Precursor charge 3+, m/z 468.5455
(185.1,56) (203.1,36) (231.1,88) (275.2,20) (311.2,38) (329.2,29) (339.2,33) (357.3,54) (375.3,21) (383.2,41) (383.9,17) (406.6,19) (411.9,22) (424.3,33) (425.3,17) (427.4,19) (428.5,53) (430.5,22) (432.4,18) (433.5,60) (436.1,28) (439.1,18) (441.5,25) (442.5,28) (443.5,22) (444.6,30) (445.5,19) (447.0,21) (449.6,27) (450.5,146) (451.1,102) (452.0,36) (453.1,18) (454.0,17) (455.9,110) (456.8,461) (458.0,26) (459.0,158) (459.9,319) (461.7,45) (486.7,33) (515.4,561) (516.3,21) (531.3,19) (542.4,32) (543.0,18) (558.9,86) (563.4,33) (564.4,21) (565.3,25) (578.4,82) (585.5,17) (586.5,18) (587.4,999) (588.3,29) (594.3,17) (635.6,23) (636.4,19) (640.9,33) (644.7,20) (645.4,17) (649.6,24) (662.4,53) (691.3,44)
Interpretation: DDGSGC[+57.0215]VQTTVHK, high
Chemical formula: C55H90N18O23S
Calculated mass: 1402.6147 Da
Intensity explained: 43%
Bond coverage: 5 of 12
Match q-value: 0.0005
Observed mass: 1402.615 Da
Order taken from the database: G5-V7, Q8-T10, V11-K13
Marked peaks:
(185.1,56)(none) (203.1,36)(a2) (231.1,88)(b2) (275.2,20)(none) (311.2,38)(none) (329.2,29)(none) (339.2,33)(none) (357.3,54)(none) (375.3,21)(b4) (383.2,41)(y3) (383.9,17)(none) (406.6,19)(none) (411.9,22)(none) (424.3,33)(none) (425.3,17)(none) (427.4,19)(none) (428.5,53)(none) (430.5,22)(none) (432.4,18)(none) (433.5,60)(none) (436.1,28)(none) (439.1,18)(none) (441.5,25)(none) (442.5,28)(none) (443.5,22)(none) (444.6,30)(none) (445.5,19)(none) (447.0,21)(none) (449.6,27)(none) (450.5,146)(none) (451.1,102)(none) (452.0,36)(none) (453.1,18)(none) (454.0,17)(none) (455.9,110)(none) (456.8,461)(none) (458.0,26)(none) (459.0,158)(none) (459.9,319)(none) (461.7,45)(none) (486.7,33)(none) (515.4,561)(y9++) (516.3,21)(none) (531.3,19)(none) (542.4,32)(none) (543.0,18)(none) (558.9,86)(y10++) (563.4,33)(none) (564.4,21)(none) (565.3,25)(none) (578.4,82)(y11-H2O++) (585.5,17)(none) (586.5,18)(none) (587.4,999)(y11++) (588.3,29)(none) (594.3,17)(none) (635.6,23)(none) (636.4,19)(none) (640.9,33)(none) (644.7,20)(none) (645.4,17)(none) (649.6,24)(none) (662.4,53)(none) (691.3,44)(b7)

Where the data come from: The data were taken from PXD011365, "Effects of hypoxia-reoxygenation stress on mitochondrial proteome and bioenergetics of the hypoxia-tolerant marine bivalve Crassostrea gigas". Sample: Magallana gigas. Sample details: material: gill mitochondria; extract: phosphoprotein-enriched mitochondrial proteins. Enzyme used for proteolysis: trypsin. Fragments were measured at unit resolution, so match them within 0.5 m/z.